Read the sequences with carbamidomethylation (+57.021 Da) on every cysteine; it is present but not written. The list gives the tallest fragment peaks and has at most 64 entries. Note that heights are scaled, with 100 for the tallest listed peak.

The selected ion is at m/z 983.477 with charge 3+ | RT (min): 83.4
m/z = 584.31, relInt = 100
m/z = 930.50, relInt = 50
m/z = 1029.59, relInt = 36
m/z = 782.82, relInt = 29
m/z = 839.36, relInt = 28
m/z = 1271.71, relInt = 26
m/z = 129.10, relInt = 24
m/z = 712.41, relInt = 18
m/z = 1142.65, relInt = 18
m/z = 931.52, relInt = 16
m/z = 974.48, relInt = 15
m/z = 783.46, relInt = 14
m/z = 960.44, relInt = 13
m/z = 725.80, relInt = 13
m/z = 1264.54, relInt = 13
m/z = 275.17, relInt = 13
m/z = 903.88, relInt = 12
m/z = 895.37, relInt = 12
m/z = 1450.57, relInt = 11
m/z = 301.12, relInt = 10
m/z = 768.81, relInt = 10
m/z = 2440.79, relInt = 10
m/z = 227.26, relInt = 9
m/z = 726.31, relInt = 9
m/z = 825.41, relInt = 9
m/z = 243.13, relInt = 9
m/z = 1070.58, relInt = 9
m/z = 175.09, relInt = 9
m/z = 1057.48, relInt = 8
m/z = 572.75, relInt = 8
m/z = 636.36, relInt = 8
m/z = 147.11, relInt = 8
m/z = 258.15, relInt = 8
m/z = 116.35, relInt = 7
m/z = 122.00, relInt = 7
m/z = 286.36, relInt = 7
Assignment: AMEEM(ox)NGKDLEGENIEIVFAKPPDQK [about even, 55%]; or AM(ox)EEMNGKDLEGENIEIVFAKPPDQK [less likely, 35%]
From protein: Heterogeneous nuclear ribonucleoprotein Q (SYNCRIP, O60506)
Assigned peaks for the first candidate:
| m/z | ion |
|---|---|
| 147.11 | y1+ |
| 275.17 | y2+ |
| 584.31 | y5+ |
| 712.41 | y6+ |
| 930.50 | y8+ |
| 1029.59 | y9+ |
| 1142.65 | y10+ |
| 1271.71 | y11+ |
| 636.36 | y11++ |
| 1264.54 | b11+ |
| 1450.57 | b13+ |
| 725.80 | b13++ |
| 782.82 | b14++ |
| 839.36 | b15++ |
| 903.88 | b16++ |
| 129.10 | y1-H2O+ |
| 258.15 | y2-NH3+ |
| 895.37 | b16-NH3++ |
| 175.09 | a2+ |
| 243.13 | int(LE) |
| 301.12 | int(GEN) |

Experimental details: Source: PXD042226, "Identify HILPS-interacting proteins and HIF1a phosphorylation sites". Sampled organism(s): Homo sapiens. Experimental condition: material: RNA pull-down eluate; treatment: bait: biotinylated sense HILPS RNA. Digestion: trypsin. Which instrument and fragmentation? Q Exactive and HCD.